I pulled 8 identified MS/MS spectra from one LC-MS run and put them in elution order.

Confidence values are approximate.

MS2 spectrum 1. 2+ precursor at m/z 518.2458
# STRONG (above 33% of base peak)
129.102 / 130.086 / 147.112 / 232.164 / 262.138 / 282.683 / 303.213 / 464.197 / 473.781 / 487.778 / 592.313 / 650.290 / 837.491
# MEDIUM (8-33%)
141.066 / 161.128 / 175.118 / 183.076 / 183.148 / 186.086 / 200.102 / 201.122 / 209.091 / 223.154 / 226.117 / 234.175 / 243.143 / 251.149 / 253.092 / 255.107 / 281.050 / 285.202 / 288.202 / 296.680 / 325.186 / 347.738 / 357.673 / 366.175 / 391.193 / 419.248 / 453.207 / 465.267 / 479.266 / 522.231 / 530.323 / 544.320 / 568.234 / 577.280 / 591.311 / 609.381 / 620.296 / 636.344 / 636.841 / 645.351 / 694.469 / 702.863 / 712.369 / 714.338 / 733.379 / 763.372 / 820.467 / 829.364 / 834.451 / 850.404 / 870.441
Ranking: {"ANSLQMSER": 0.90}
Elemental formula: C40H70N14O16S | Calculated monoisotopic mass: 1034.4815 Da | Share of listed intensity explained: 10% | Bonds covered: 6 of 8
Peak assignments: 175.118 y1 | 391.193 y3 | 522.231 y4 | 650.290 y5 | 763.372 y6 | 850.404 y7 | 186.086 b2 | 255.107 b3-H2O
Further peaks fit a co-eluting peptide: RKPLNIDHLSDDK [z=3] - 147.112 y1 | 262.138 y2 | 285.202 b2 | 464.197 y4 | 577.280 y5 | 609.381 b5 | 714.338 y6 | 829.364 y7 | 837.491 b7

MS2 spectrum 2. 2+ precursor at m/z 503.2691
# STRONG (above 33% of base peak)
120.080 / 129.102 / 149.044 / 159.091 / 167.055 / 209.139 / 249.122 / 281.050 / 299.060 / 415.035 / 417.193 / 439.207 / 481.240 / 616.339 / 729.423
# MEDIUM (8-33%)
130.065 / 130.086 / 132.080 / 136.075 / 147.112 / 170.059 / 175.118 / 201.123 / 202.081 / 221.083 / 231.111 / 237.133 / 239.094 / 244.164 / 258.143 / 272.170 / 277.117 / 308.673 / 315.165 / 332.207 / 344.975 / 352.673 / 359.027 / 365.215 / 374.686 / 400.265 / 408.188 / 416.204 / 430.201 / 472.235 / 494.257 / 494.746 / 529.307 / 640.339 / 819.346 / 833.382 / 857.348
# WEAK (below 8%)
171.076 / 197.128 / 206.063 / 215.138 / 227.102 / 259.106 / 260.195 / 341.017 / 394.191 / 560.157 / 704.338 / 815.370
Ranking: {"EFLSEKPR": 0.99}
Elemental formula: C45H72N12O14 | Calculated monoisotopic mass: 1004.5291 Da | Share of listed intensity explained: 24% | Bonds covered: 6 of 7
Peak assignments: 175.118 y1 | 272.170 y2 | 400.265 y3 | 529.307 y4 | 616.339 y5 | 308.673 y5(2+) | 729.423 y6 | 365.215 y6(2+) | 277.117 b2 | 259.106 b2-H2O | 249.122 a2 | 120.080 imm. F

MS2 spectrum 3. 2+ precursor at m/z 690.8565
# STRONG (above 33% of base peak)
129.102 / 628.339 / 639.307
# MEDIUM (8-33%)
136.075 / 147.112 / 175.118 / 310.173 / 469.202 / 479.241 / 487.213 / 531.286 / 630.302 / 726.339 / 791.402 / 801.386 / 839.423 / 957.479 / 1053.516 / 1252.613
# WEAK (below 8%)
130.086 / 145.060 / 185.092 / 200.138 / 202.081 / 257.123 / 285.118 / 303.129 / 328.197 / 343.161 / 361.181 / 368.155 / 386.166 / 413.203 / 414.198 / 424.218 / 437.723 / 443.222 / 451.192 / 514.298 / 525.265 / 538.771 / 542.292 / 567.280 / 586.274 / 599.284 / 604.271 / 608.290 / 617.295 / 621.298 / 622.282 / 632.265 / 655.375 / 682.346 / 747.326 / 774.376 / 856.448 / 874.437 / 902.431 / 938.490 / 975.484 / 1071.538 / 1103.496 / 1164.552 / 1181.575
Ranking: {"KAQDVISNTNYK": 0.99}
Elemental formula: C59H97N17O21 | Calculated monoisotopic mass: 1379.7045 Da | Share of listed intensity explained: 50% | Bonds covered: 11 of 11
Peak assignments: 147.112 y1 | 310.173 y2 | 424.218 y3 | 525.265 y4 | 639.307 y5 | 726.339 y6 | 839.423 y7 | 938.490 y8 | 1053.516 y9 | 1181.575 y10 | 1252.613 y11 | 200.138 b2 | 328.197 b3 | 443.222 b4 | 542.292 b5 | 655.375 b6 | 856.448 b8 | 1071.538 b10 | 129.102 y1-H2O | 130.086 y1-NH3 | 621.298 y5-H2O | 622.282 y5-NH3 | 1164.552 y10-NH3 | 514.298 a5 | 682.346 prec-NH3(2+) | 202.081 int(SN) | 285.118 int(SNT-H2O) | 303.129 int(SNT) | 343.161 int(QDV) | 414.198 int(AQDV) | 136.075 imm. Y

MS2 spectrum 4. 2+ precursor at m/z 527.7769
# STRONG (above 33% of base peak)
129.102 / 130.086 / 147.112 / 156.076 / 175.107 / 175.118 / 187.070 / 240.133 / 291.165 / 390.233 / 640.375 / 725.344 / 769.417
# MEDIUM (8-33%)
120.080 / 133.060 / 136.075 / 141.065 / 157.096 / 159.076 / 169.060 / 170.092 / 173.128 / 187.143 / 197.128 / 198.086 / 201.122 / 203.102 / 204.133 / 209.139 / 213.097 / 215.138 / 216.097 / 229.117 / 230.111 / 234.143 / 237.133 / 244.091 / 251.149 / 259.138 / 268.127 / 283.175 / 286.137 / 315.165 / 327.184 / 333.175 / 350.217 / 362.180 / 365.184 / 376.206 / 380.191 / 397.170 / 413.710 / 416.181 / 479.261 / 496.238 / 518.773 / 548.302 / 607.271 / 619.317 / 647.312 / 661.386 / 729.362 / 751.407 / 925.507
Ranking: {"EGVELHVGSK": 0.99}
Elemental formula: C45H75N13O16 | Calculated monoisotopic mass: 1053.5455 Da | Share of listed intensity explained: 50% | Bonds covered: 8 of 9
Peak assignments: 147.112 y1 | 234.143 y2 | 291.165 y3 | 390.233 y4 | 640.375 y6 | 769.417 y7 | 925.507 y9 | 187.070 b2 | 286.137 b3 | 129.102 y1-H2O | 130.086 y1-NH3 | 751.407 y7-H2O | 376.206 y7-H2O(2+) | 169.060 b2-H2O | 268.127 b3-H2O | 397.170 b4-H2O | 647.312 b6-H2O | 159.076 a2 | 518.773 prec-H2O(2+) | 350.217 int(LHV) | 362.180 int(ELH-H2O) | 380.191 int(ELH) | 479.261 int(VELH)

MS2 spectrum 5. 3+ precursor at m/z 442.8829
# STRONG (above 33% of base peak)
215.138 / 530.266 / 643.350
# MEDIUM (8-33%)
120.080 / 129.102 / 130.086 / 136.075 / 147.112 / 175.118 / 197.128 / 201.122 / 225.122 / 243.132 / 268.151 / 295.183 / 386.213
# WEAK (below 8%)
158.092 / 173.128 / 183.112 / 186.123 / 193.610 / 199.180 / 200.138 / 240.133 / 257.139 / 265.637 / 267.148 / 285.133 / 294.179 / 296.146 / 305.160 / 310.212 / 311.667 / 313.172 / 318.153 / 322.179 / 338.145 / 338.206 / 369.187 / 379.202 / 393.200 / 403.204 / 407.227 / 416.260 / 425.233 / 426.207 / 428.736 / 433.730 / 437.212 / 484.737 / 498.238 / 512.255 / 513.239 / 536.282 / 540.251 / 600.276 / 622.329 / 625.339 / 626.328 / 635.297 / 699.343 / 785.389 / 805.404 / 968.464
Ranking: {"MNLYGLHEGHR": 0.90}
Elemental formula: C57H87N19O16S | Calculated monoisotopic mass: 1325.6299 Da | Share of listed intensity explained: 9% | Bonds covered: 5 of 10
Peak assignments: 175.118 y1 | 498.238 y4 | 635.297 y5 | 318.153 y5(2+) | 805.404 y7 | 403.204 y7(2+) | 968.464 y8 | 484.737 y8(2+) | 158.092 y1-NH3 | 136.075 imm. Y

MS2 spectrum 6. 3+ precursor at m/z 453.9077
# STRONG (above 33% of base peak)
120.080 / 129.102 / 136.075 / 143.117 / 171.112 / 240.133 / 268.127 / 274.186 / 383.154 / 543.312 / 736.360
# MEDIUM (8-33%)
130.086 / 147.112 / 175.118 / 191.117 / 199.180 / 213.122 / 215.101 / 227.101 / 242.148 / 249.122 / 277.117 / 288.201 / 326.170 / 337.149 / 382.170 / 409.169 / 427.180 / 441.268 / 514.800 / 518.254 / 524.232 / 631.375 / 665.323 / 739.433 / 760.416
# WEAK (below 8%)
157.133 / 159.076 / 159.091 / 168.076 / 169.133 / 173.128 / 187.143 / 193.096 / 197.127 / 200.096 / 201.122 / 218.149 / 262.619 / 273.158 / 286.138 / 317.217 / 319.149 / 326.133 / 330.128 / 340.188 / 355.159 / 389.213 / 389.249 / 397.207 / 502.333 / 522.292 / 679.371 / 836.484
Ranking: {"EEAPPPPVPEVAK": 0.90}
Elemental formula: C62H98N14O20 | Calculated monoisotopic mass: 1358.7082 Da | Share of listed intensity explained: 17% | Bonds covered: 8 of 12
Peak assignments: 147.112 y1 | 218.149 y2 | 317.217 y3 | 543.312 y5 | 739.433 y7 | 836.484 y8 | 330.128 b3 | 427.180 b4 | 524.232 b5 | 129.102 y1-H2O | 130.086 y1-NH3 | 201.122 y2-NH3 | 409.169 b4-H2O

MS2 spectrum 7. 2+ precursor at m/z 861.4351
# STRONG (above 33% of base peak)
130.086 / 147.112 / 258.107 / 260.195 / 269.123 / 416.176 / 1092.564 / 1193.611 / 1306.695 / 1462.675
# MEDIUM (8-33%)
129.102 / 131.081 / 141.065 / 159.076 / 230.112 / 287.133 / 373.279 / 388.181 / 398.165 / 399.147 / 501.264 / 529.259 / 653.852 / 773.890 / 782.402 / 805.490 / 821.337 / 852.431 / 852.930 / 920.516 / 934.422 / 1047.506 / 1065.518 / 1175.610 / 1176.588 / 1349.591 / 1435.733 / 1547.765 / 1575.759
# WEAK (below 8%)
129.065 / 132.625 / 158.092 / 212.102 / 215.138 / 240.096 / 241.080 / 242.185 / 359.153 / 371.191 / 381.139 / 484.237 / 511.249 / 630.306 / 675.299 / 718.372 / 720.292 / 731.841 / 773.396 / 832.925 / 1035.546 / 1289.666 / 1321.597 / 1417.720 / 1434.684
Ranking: {"GTQEITGDDRFELIK": 0.99}
Elemental formula: C74H120N20O27 | Calculated monoisotopic mass: 1720.8632 Da | Share of listed intensity explained: 92% | Bonds covered: 12 of 14
Peak assignments: 147.112 y1 | 260.195 y2 | 373.279 y3 | 805.490 y6 | 920.516 y7 | 1035.546 y8 | 1092.564 y9 | 1193.611 y10 | 1306.695 y11 | 653.852 y11(2+) | 1435.733 y12 | 718.372 y12(2+) | 782.402 y13(2+) | 832.925 y14(2+) | 159.076 b2 | 287.133 b3 | 416.176 b4 | 529.259 b5 | 630.306 b6 | 1349.591 b12 | 675.299 b12(2+) | 1462.675 b13 | 731.841 b13(2+) | 1575.759 b14 | 129.102 y1-H2O | 130.086 y1-NH3 | 242.185 y2-H2O | 1175.610 y10-H2O | 1176.588 y10-NH3 | 1289.666 y11-NH3 | 1417.720 y12-H2O | 773.396 y13-H2O(2+) | 773.890 y13-NH3(2+) | 141.065 b2-H2O | 269.123 b3-H2O | 398.165 b4-H2O | 399.147 b4-NH3 | 511.249 b5-H2O | 131.081 a2 | 388.181 a4 | 501.264 a5 | 1321.597 a12 | 1434.684 a13 | 1547.765 a14 | 852.431 prec-H2O(2+) | 852.930 prec-NH3(2+) | 212.102 int(TQ-H2O) | 215.138 int(IT) | 230.112 int(TQ) | 240.096 int(QE-H2O) | 258.107 int(QE) | 359.153 int(TQE) | 371.191 int(QEI)

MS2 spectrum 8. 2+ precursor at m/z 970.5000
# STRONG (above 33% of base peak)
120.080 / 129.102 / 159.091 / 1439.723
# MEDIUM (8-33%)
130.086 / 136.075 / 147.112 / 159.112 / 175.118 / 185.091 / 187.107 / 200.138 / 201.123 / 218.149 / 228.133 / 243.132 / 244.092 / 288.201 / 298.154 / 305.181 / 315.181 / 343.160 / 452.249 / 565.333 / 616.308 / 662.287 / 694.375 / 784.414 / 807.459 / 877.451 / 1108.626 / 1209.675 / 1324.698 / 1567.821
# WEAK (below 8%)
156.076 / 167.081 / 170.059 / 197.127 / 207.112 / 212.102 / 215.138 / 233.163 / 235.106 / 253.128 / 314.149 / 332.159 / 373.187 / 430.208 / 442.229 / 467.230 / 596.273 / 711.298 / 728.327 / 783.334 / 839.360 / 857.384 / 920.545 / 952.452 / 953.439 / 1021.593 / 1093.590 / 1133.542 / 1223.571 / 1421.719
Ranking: {"SVWKDDTSTILELFSAK": 0.99}
Elemental formula: C88H138N20O29 | Calculated monoisotopic mass: 1938.9939 Da | Share of listed intensity explained: 71% | Bonds covered: 15 of 16
Peak assignments: 147.112 y1 | 218.149 y2 | 305.181 y3 | 452.249 y4 | 565.333 y5 | 694.375 y6 | 807.459 y7 | 920.545 y8 | 1021.593 y9 | 1108.626 y10 | 1209.675 y11 | 1324.698 y12 | 1439.723 y13 | 1567.821 y14 | 784.414 y14(2+) | 877.451 y15(2+) | 187.107 b2 | 373.187 b3 | 616.308 b5 | 1133.542 b10 | 129.102 y1-H2O | 130.086 y1-NH3 | 200.138 y2-H2O | 201.123 y2-NH3 | 1421.719 y13-H2O | 159.112 a2 | 197.127 int(TI-H2O) | 207.112 int(FS-CO) | 215.138 int(TI) | 235.106 int(FS) | 243.132 int(LE) | 315.181 int(WK) | 430.208 int(WKD) | 120.080 imm. F | 159.091 imm. W

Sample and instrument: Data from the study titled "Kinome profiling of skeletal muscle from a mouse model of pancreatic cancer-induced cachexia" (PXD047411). In terms of species, the sample is from Mus musculus. Sample conditions: strain: C57BL/6J; material: quadriceps muscle; extract: multiplexed kinase inhibitor bead enrichment. The sample was digested using trypsin. MS2 spectra: HCD, acquired on Q Exactive HF.